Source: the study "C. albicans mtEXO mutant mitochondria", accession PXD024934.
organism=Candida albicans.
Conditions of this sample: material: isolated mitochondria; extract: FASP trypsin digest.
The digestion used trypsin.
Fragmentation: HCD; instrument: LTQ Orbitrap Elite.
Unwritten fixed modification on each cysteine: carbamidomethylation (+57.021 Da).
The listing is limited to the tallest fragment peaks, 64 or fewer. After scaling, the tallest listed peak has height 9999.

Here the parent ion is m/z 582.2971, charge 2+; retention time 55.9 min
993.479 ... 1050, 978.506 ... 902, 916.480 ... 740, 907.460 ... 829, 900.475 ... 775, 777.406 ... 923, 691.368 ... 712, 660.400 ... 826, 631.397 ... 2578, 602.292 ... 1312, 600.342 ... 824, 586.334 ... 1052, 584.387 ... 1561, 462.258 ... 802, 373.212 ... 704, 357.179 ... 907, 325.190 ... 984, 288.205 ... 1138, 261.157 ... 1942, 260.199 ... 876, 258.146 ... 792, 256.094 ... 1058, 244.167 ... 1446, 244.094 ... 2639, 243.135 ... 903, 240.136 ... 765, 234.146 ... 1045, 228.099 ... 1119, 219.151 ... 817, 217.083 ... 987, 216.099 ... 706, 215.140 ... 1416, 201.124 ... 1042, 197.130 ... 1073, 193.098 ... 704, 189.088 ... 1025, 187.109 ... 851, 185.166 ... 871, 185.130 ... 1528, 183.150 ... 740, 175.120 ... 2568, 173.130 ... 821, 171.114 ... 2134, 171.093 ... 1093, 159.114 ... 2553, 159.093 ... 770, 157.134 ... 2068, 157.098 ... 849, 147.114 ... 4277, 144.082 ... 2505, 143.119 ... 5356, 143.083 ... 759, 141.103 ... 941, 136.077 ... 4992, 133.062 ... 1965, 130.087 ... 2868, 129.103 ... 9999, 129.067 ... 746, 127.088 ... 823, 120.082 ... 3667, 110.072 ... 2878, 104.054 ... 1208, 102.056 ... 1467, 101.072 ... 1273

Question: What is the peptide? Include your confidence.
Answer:
- GLSEDTVDLSK - 99%

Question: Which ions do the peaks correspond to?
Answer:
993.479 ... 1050 y9, 978.506 ... 902 ?, 916.480 ... 740 ?, 907.460 ... 829 ?, 900.475 ... 775 ?, 777.406 ... 923 y7, 691.368 ... 712 ?, 660.400 ... 826 ?, 631.397 ... 2578 ?, 602.292 ... 1312 ?, 600.342 ... 824 ?, 586.334 ... 1052 ?, 584.387 ... 1561 ?, 462.258 ... 802 y4, 373.212 ... 704 ?, 357.179 ... 907 ?, 325.190 ... 984 ?, 288.205 ... 1138 ?, 261.157 ... 1942 ?, 260.199 ... 876 ?, 258.146 ... 792 b3, 256.094 ... 1058 ?, 244.167 ... 1446 ?, 244.094 ... 2639 ?, 243.135 ... 903 ?, 240.136 ... 765 b3-H2O, 234.146 ... 1045 y2, 228.099 ... 1119 ?, 219.151 ... 817 ?, 217.083 ... 987 ?, 216.099 ... 706 ?, 215.140 ... 1416 ?, 201.124 ... 1042 ?, 197.130 ... 1073 ?, 193.098 ... 704 ?, 189.088 ... 1025 ?, 187.109 ... 851 ?, 185.166 ... 871 ?, 185.130 ... 1528 ?, 183.150 ... 740 ?, 175.120 ... 2568 ?, 173.130 ... 821 ?, 171.114 ... 2134 b2, 171.093 ... 1093 ?, 159.114 ... 2553 ?, 159.093 ... 770 ?, 157.134 ... 2068 ?, 157.098 ... 849 ?, 147.114 ... 4277 y1, 144.082 ... 2505 ?, 143.119 ... 5356 a2, 143.083 ... 759 ?, 141.103 ... 941 ?, 136.077 ... 4992 ?, 133.062 ... 1965 ?, 130.087 ... 2868 y1-NH3, 129.103 ... 9999 y1-H2O, 129.067 ... 746 ?, 127.088 ... 823 ?, 120.082 ... 3667 ?, 110.072 ... 2878 ?, 104.054 ... 1208 ?, 102.056 ... 1467 imm E, 101.072 ... 1273 ?

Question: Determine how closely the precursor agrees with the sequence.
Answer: The calculated m/z comes out at 582.2932, for an error of +6.8 ppm.

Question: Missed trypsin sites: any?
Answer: Missed cleavages: none.

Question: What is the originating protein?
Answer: Rad60/SUMO-like domain-containing protein (CAALFM_C110910CA, Q59WH5), residues 444 to 454.

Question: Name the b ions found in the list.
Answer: b2 and b3.